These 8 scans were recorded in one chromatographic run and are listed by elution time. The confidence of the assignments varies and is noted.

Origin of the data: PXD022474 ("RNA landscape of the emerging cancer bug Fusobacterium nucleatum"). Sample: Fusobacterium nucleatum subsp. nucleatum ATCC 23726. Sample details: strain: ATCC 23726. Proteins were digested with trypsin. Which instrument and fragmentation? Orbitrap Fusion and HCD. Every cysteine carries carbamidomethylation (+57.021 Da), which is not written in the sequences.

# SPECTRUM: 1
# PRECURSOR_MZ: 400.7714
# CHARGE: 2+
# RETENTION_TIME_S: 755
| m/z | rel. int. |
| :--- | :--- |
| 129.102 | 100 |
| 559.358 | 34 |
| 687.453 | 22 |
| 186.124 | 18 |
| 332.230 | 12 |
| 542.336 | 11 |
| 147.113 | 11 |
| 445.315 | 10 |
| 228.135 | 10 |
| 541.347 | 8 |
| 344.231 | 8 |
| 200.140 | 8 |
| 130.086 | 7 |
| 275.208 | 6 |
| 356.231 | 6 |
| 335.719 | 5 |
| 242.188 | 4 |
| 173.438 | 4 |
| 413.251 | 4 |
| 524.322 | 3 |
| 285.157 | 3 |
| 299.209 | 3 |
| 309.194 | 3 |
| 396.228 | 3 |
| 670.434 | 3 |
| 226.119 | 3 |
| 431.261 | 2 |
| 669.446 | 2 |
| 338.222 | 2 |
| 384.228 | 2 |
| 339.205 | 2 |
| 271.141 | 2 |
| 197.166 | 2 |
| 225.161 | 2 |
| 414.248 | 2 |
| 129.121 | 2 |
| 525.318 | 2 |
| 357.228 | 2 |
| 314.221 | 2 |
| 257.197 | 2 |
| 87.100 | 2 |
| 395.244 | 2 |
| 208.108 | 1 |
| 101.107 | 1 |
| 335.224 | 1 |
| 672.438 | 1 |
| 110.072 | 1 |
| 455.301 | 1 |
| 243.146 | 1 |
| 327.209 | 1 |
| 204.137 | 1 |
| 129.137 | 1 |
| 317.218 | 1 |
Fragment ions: y1+ +K 147.113, y2+ +K 275.208, y3+ +G 332.230, y4+ +L 445.315, y5+ +N 559.358, y6+ +K 687.453, y6++ 344.231, b2+ +IK 242.188, b3+ +N 356.231, y1-H2O+ 129.102, y1-NH3+ 130.086, y2-H2O+ 257.197, y3-H2O+ 314.221, y5-NH3+ 542.336, y6-NH3++ 335.719, b2-NH3+ 225.161, b3-H2O+ 338.222, b3-NH3+ 339.205, internal GK 186.124, internal NL-CO 200.140, internal NL 228.135, internal KN 243.146, internal NLG 285.157, internal LGK 299.209, internal KNLG 413.251, Imm-K 101.107
Potential peptides:
#1 IKNLGKK - 90%

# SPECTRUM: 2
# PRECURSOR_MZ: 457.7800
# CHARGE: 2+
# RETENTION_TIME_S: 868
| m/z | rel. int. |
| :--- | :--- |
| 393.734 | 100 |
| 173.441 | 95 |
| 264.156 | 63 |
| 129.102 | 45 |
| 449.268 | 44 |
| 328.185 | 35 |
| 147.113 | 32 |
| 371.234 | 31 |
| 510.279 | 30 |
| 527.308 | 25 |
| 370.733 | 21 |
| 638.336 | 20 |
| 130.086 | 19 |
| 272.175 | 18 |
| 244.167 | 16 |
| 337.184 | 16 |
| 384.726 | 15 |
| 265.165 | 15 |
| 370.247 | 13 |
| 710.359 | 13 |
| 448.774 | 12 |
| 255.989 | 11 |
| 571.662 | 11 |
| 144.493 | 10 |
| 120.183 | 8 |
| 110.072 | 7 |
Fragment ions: nothing assigned
Potential peptides: unassigned

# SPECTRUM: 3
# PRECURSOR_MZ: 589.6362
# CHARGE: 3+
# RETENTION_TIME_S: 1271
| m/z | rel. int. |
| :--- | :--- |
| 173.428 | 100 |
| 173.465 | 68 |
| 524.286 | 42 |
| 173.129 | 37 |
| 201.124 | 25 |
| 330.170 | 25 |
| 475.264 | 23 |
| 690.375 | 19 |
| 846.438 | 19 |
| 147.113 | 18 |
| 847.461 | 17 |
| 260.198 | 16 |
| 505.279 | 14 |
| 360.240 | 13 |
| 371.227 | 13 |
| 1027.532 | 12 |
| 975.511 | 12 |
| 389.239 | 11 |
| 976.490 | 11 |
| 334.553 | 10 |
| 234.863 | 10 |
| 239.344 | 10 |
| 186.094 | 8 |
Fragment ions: nothing assigned
Potential peptides: no reliable match

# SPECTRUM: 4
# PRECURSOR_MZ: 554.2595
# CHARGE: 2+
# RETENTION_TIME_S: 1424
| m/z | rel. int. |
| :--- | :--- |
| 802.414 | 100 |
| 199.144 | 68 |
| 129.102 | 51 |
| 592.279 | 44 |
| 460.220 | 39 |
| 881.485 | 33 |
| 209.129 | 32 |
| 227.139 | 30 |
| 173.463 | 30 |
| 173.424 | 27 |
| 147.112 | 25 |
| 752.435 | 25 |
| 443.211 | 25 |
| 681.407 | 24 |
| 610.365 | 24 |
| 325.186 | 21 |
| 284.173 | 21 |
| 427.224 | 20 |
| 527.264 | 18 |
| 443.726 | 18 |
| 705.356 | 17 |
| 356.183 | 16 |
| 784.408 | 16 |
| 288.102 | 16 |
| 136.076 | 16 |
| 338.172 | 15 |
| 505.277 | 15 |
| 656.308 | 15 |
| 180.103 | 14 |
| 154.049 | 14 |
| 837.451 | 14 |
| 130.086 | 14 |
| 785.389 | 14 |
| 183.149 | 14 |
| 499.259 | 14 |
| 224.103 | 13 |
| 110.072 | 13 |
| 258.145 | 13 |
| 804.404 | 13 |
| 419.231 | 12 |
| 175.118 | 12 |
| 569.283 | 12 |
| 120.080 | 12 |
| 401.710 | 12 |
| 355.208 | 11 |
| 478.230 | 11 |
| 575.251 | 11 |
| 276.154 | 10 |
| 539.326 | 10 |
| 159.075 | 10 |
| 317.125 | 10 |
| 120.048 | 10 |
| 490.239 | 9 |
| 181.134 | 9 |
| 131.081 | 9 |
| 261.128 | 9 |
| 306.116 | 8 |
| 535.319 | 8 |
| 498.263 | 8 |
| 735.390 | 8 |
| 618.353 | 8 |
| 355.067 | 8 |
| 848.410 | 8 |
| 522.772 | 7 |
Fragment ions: nothing assigned
Potential peptides: none found

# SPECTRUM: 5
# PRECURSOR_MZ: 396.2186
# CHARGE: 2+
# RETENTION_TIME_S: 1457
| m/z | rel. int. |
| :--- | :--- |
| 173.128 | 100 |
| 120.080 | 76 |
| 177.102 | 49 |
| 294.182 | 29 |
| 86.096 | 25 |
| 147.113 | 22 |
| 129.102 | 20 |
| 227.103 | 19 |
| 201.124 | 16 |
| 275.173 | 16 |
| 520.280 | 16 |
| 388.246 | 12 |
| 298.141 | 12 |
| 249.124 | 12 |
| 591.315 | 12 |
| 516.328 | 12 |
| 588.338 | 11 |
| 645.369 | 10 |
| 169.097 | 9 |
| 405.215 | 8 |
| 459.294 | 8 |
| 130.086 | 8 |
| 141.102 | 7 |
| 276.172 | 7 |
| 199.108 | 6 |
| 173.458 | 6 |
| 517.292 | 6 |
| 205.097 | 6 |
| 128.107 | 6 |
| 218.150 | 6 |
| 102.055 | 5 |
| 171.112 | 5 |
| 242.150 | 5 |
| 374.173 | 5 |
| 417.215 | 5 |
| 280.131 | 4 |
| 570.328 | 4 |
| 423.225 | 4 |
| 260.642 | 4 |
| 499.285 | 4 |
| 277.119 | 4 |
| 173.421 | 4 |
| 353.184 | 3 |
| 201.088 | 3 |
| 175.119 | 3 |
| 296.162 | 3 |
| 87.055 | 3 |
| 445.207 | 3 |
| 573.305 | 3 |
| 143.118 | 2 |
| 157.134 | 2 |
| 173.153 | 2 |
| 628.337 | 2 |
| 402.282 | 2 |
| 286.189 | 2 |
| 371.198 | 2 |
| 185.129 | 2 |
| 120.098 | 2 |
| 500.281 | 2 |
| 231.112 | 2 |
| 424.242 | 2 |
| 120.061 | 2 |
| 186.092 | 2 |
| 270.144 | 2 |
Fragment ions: y1+ +K 147.113, y2+ +F 294.182, y3+ +E 423.225, y4+ +P 520.280, y4++ 260.642, y5+ +A 591.315, y5++ 296.162, b2+ +SI 201.124, y1-H2O+ 129.102, y1-NH3+ 130.086, y2-H2O+ 276.172, y3-H2O+ 405.215, y5-H2O+ 573.305, a2+ 173.128, internal AP-CO 141.102, internal IA-CO 157.134, internal AP 169.097, internal IA 185.129, internal PE-CO 199.108, internal PE 227.103, internal EF-CO 249.124, internal EF 277.119, internal APE-H2O 280.131, internal APE 298.141, internal PEF 374.173, internal APEF 445.207, Imm-L/I 86.096, Imm-E 102.055, Imm-F 120.080
Potential peptides:
#1 SIAPEFK - 80%
#2 other - 20%

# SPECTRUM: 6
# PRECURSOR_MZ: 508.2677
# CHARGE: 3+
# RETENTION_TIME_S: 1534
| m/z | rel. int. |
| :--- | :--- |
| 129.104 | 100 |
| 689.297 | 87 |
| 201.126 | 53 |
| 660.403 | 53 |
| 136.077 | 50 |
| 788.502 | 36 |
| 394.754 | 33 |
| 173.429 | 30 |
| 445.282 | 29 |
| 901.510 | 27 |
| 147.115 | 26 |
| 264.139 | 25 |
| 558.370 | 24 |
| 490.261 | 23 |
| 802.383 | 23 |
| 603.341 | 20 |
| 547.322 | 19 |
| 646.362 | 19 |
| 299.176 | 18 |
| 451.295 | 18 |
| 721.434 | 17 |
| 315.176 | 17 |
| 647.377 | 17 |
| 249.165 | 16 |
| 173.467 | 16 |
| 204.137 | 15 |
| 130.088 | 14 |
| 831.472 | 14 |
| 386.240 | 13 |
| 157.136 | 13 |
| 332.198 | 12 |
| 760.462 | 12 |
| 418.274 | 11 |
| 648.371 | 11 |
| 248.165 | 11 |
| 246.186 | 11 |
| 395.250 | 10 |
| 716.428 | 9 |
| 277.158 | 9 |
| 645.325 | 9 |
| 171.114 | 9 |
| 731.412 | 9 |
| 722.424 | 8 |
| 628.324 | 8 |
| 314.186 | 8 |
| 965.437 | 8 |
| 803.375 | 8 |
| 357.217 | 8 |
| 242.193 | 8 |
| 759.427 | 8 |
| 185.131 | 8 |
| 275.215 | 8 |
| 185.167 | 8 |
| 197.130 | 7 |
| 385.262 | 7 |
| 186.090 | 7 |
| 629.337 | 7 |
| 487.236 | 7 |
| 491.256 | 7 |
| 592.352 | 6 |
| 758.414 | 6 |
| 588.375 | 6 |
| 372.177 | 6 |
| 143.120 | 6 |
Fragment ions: y1+ +K 147.115, y2+ +G 204.137, y3+ +Q 332.198, y4+ +L 445.282, y5+ +I 558.370, y6+ +Y 721.434, b3+ +GTR 315.176, b5+ +GD 487.236, b7+ +SD 689.297, b8+ +I 802.383, b9+ +Y 965.437, y1-H2O+ 129.104, y1-NH3+ 130.088, y3-H2O+ 314.186, internal LQG 299.176, Imm-Y 136.077
Potential peptides:
#1 GTRGDSDIYILQGK - 99%

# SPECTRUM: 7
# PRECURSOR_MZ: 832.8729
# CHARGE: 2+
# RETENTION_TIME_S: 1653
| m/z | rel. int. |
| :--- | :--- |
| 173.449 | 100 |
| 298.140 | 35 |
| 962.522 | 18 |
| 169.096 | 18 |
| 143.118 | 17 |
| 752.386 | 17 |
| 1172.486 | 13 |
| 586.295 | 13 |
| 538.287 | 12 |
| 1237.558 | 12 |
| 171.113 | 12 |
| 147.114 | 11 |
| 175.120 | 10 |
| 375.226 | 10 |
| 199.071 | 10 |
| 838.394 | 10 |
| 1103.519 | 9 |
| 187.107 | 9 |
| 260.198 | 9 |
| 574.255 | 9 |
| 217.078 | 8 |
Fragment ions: y1+ +K 147.114, y2+ +L 260.198, y3+ +D 375.226, y4+ +Y 538.287, b2+ +VS 187.107, b2-H2O+ 169.096, b3-H2O+ 298.140
Potential peptides:
#1 VSELGDYSM(ox)EYDLK - 90%

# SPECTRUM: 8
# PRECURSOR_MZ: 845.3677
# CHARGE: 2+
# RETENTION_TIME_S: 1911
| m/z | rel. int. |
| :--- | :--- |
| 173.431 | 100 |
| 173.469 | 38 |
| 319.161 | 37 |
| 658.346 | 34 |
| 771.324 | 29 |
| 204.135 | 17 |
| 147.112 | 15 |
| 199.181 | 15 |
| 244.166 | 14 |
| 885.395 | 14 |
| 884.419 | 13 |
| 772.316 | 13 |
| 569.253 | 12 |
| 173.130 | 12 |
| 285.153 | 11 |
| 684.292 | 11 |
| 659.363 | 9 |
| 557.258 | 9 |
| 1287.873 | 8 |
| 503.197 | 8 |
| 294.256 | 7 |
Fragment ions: nothing assigned
Potential peptides: not identified